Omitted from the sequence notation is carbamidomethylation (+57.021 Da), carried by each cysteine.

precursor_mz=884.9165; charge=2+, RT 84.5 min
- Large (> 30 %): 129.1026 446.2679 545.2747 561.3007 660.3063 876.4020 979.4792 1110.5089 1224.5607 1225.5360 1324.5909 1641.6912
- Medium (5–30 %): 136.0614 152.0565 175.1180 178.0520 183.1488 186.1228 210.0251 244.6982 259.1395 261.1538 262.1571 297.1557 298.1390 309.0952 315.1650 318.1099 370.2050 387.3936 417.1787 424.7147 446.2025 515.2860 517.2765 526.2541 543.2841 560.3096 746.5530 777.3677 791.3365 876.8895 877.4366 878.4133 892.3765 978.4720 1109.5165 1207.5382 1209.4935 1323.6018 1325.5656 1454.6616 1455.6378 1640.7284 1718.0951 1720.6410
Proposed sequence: KGEMVDMTTTDNGLTR, 99%
Modifications: none
Calculated monoisotopic mass: 1767.8131 Da
Cleavages seen: 11 of 15
Precursor neutral mass: 1767.818 Da
Identified fragments:
| m/z | ion |
|---|---|
| 175.1180 | y1 +R |
| 446.2679 | y4 +GLT |
| 560.3096 | y5 +N |
| 877.4366 | y8 +TTD |
| 978.4720 | y9 +T |
| 1109.5165 | y10 +M |
| 1224.5607 | y11 +D |
| 1323.6018 | y12 +V |
| 1454.6616 | y13 +M |
| 1640.7284 | y15 +GE |
| 186.1228 | b2 +KG |
| 315.1650 | b3 +E |
| 446.2025 | b4 +M |
| 545.2747 | b5 +V |
| 660.3063 | b6 +D |
| 791.3365 | b7 +M |
| 892.3765 | b8 +T |
| 1209.4935 | b11 +TTD |
| 259.1395 | y2-NH3 |
| 543.2841 | y5-NH3 |
| 1207.5382 | y11-NH3 |
| 297.1557 | b3-H2O |
| 298.1390 | b3-NH3 |
| 517.2765 | a5 |
| 876.4020 | precursor-NH3++ |
| 318.1099 | int. GEM |
| 417.1787 | int. GEMV |

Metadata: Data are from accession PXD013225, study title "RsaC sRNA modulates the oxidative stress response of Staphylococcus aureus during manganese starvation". The sample material stems from Staphylococcus aureus. The sample: material: cytoplasmic proteins; method: label-free nanoLC-MS/MS. Enzymatic digestion was performed using trypsin.